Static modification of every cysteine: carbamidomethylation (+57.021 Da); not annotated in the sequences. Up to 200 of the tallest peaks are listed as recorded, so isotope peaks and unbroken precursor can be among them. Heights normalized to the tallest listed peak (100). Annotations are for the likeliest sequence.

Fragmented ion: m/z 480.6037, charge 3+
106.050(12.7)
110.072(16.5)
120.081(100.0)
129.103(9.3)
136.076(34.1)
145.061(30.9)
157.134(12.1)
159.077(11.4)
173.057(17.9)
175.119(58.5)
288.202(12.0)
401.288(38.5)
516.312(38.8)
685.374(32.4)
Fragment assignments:
m/z 145.06: a2
m/z 159.08: int GT
m/z 173.06: b2
m/z 175.12: y1
m/z 288.20: y2
m/z 401.29: y3
m/z 516.31: y4
Assignment: DGTLRGPNLDLLR [80%]; or DGTLRGPNIDLLR [10%]
These differ only by I and L, which have the same mass.
Precursor neutral mass: 1438.789 Da

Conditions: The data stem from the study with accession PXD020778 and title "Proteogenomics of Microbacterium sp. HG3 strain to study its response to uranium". Organism: Microbacterium sp. Sample conditions: strain: HG3. Digestion protease: trypsin. MS used: Q Exactive HF.